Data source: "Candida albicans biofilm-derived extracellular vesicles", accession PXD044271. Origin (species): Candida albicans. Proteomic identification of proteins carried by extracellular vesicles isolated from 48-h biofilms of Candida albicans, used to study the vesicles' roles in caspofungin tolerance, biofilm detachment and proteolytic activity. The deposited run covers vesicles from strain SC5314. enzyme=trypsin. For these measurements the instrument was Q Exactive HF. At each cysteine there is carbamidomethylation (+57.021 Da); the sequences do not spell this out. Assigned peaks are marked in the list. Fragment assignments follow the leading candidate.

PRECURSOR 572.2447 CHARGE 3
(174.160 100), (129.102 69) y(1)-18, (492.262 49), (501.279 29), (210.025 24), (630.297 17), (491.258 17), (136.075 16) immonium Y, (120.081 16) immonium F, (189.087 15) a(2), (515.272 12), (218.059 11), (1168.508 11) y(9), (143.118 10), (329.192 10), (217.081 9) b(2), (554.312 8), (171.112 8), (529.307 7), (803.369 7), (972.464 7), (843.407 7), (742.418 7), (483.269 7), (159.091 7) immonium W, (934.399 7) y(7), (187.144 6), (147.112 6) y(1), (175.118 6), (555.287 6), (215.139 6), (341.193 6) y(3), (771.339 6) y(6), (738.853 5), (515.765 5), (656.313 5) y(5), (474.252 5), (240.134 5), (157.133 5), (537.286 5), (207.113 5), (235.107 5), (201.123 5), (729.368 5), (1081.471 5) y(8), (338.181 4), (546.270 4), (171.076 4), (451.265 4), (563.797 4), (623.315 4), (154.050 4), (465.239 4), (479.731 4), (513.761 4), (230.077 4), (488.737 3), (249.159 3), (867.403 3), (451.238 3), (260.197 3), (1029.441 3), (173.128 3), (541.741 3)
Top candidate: SEGCISFYDWEHGK, very strong
Cleavages seen: 8 of 13
From protein: Coatomer subunit beta' (SEC27, A0A1D8PPV5)
Position in protein: 446-459
Species: Candida albicans